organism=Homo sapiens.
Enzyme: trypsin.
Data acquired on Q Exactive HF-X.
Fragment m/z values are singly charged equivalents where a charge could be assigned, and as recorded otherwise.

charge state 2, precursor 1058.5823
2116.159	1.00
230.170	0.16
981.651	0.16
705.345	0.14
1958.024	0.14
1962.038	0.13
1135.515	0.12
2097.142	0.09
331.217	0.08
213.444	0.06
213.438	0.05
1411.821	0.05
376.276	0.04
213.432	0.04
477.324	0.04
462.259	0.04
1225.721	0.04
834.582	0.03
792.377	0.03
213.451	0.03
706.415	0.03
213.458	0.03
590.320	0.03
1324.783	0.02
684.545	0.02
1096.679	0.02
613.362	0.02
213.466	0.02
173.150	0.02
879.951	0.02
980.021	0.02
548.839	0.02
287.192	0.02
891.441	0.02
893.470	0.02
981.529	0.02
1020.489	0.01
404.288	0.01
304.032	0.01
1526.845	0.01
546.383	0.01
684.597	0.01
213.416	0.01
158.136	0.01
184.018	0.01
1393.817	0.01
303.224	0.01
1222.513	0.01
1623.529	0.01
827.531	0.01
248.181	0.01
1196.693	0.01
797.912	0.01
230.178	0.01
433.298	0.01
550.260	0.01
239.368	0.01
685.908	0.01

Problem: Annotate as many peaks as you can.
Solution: y1 (376.276); y2 (477.324); y3 (834.582); y4 (981.651); y5 (1096.679); y6 (1225.721); y6 2+ (613.362); y7 (1324.783); y8 (1411.821); y8 2+ (706.415); y9 (1526.845); y11 2+ (893.470); b1 (331.217); b2 (462.259); b3 (590.320); b4 (705.345); b5 (792.377); b6 (891.441); b7 (1020.489); b8 (1135.515); y8-H2O (1393.817); a1 (303.224); precursor (2116.159); cleaved tag (230.170)

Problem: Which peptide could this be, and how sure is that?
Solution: [+229.1629]-TMQDSVEDFK[+229.1629]TK[+229.1629]
Certainty: 99%
Next best: none close

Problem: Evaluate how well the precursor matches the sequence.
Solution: The calculated m/z is 1058.5818, so the error is +0.5 ppm.

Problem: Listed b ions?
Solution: b1, b2, b3, b4, b5, b6, b7 and b8.

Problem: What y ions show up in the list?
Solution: y1, y2, y3, y4, y5, y6, y7, y8, y9 and y11.

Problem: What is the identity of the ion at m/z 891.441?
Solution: The signal at m/z 891.441 corresponds to b6, namely the first 6 residues (TMQDSV), charge 1+.